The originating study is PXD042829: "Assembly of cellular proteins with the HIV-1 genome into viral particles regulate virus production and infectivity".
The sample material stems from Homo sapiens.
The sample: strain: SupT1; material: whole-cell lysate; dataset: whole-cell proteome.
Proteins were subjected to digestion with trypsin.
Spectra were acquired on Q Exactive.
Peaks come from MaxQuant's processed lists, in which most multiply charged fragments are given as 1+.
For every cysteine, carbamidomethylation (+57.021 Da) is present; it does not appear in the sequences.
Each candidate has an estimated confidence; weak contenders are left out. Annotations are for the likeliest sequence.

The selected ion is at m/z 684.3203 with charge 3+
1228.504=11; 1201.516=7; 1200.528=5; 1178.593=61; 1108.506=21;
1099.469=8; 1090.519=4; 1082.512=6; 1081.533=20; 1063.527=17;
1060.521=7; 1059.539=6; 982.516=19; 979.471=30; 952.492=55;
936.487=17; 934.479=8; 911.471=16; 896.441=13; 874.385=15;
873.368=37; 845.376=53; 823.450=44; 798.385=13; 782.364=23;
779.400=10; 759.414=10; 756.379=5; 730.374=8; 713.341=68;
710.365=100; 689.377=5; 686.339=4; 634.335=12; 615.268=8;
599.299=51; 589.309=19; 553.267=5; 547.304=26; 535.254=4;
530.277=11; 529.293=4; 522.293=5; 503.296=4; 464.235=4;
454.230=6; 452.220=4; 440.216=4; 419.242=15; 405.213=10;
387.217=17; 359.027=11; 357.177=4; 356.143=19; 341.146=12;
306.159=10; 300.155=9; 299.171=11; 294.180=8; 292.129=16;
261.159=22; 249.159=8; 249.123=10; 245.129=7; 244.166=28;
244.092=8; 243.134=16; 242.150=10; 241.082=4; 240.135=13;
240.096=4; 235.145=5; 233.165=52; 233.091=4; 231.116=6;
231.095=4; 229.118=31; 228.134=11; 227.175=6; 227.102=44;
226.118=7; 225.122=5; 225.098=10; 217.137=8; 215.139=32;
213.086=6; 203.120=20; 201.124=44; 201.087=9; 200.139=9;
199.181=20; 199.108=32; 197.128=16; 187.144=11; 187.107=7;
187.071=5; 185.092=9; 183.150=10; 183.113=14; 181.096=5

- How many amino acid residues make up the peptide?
  A total of 16 residues.

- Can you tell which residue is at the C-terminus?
  The residue is arginine (R).

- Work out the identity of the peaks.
  y2 = 306.159, y3 = 419.242, y4 = 547.304, y5 = 710.365, y6 = 823.450, y7 = 952.492, y8 = 1081.533, y9 = 1178.593, b2 = 231.116, b3 = 387.217, b5 = 599.299, b5++ = 300.155, b6 = 713.341, b6++ = 357.177, b7 = 873.368, b9 = 1099.469, b10 = 1228.504, y4-H2O = 529.293, y4-NH3 = 530.277, y7-H2O = 934.479, y8-H2O = 1063.527, a2 = 203.120, a7 = 845.376, internal PEE = 356.143, internal LYQ = 405.213

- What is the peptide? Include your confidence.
  MVRPDNCPEELYQLMR, 99%

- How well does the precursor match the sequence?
  The error is -2.1 ppm, given a calculated m/z of 684.3218.

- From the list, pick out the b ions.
  b2, b3, b5, b6, b7, b9 and b10.